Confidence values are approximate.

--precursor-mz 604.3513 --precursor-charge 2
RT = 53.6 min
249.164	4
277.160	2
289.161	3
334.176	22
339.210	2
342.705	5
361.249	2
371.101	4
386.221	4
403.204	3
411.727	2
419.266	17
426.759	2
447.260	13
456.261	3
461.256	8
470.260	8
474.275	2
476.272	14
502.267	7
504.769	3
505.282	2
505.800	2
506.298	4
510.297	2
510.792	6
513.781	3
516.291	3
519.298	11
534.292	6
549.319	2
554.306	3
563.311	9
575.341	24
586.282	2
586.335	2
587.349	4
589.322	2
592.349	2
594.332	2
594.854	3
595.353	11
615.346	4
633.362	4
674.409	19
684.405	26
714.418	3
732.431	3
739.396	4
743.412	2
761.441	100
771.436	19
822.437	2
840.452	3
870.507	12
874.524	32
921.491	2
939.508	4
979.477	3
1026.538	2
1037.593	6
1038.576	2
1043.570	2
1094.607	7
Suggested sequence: LGYISVVDTLK (0.99)
Elemental formula: C56H94N12O17; Bond coverage: 8 of 10; Precursor neutral mass: 1206.688 Da; Order taken from the database: T9-K11
Annotated peaks:
361.249  y3
476.272  y4
575.341  y5
674.409  y6
761.441  y7
874.524  y8
1037.593  y9
519.298  y9++
1094.607  y10
334.176  b3
447.260  b4
534.292  b5
633.362  b6
732.431  b7
510.297  y9-H2O++
615.346  b6-H2O
714.418  b7-H2O
1043.570  b10-H2O
419.266  a4
506.298  a5

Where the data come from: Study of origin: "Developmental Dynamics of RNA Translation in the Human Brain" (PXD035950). The origin of the sample is Homo sapiens. The sample: material: cerebral cortex; time: adult. enzyme=trypsin. Measured on LTQ Orbitrap Velos (CID).